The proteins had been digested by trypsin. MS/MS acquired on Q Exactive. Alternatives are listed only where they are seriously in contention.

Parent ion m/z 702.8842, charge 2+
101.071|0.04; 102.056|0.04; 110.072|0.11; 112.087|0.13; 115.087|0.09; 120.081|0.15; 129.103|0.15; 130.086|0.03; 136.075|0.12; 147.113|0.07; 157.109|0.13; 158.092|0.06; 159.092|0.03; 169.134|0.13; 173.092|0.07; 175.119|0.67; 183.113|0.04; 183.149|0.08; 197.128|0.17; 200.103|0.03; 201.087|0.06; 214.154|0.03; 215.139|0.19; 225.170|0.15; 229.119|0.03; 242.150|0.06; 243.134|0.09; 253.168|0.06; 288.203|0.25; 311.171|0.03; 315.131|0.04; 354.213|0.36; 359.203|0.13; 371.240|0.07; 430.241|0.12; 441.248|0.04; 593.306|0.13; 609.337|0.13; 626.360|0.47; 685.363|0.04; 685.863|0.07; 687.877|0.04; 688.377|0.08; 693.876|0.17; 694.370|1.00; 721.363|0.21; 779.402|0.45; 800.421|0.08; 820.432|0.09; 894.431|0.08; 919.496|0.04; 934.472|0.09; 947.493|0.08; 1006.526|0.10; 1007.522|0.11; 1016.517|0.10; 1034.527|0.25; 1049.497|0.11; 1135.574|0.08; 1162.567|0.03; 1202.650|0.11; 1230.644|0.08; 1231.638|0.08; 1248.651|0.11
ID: RLQLDSSFSPVR
Match confidence: firm
Formula: C61H101N19O19 | Theoretical neutral mass: 1403.7521 Da | Neutral mass: 1403.754 Da | Peptide ends: one end was not made by the enzyme
Fragment matches: 101.071: imm Q, 112.087: imm R-17, 120.081: imm F, 157.109: y1-18, 158.092: y1-17, 169.134: PV-28 internal, 175.119: y1, 197.128: PV internal, 214.154: LQ-28 internal, 229.119: LD internal, 242.150: LQ internal, 253.168: b2-17, 354.213: y3-17, 371.240: y3, 441.248: y4-17, 609.337: b5-17, 626.360: b5, 693.876: precursor-18(2+), 694.370: precursor-17(2+), 779.402: y7, 800.421: b7, 894.431: y8, 919.496: a8, 947.493: b8, 1006.526: a9, 1007.522: y9, 1016.517: b9-18, 1034.527: b9, 1135.574: y10, 1202.650: a11, 1230.644: b11, 1231.638: y11-17, 1248.651: y11